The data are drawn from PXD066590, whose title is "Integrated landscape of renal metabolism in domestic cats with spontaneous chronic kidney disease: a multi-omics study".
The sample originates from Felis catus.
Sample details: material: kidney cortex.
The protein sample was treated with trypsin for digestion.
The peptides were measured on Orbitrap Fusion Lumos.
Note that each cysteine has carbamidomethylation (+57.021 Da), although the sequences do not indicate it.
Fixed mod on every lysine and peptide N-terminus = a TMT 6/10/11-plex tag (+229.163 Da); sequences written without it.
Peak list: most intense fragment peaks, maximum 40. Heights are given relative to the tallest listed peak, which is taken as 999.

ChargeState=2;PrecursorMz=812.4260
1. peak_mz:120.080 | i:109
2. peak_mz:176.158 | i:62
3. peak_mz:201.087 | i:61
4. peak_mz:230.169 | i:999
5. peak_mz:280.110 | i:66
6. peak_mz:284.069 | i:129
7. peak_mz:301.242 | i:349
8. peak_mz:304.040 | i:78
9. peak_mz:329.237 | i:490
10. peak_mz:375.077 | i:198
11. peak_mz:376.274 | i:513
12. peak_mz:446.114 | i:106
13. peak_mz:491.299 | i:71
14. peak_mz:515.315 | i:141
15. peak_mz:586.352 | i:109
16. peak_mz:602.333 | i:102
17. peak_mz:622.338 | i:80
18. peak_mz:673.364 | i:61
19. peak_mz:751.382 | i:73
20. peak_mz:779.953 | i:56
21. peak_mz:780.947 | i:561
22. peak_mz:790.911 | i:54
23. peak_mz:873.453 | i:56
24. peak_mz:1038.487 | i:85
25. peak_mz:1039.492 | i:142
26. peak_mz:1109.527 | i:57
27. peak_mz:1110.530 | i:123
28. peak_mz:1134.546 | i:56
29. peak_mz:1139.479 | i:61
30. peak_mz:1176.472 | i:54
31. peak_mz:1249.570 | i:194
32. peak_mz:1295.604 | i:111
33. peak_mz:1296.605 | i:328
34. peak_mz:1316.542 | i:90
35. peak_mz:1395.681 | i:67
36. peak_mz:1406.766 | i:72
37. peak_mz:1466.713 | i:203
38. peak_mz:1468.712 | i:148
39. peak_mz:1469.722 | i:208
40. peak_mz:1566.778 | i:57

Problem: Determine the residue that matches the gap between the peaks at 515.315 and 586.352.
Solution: Subtraction gives 71.037, which matches the residue mass of alanine (A) (71.037).

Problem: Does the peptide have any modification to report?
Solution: The answer is no.

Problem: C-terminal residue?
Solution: K, lysine.

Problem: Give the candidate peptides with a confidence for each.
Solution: VWAGTEEMDK - 99%

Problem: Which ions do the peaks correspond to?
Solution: cleaved tag at 230.17 | a(1) at 301.24 | b(1) at 329.24 | y(1) at 376.27 | y(2) at 491.30 | b(2) at 515.32 | b(3) at 586.35 | y(3) at 622.34 | y(4) at 751.38 | b(6) at 873.45 | y(7) at 1038.49 | y(8) at 1109.53 | y(9) at 1295.60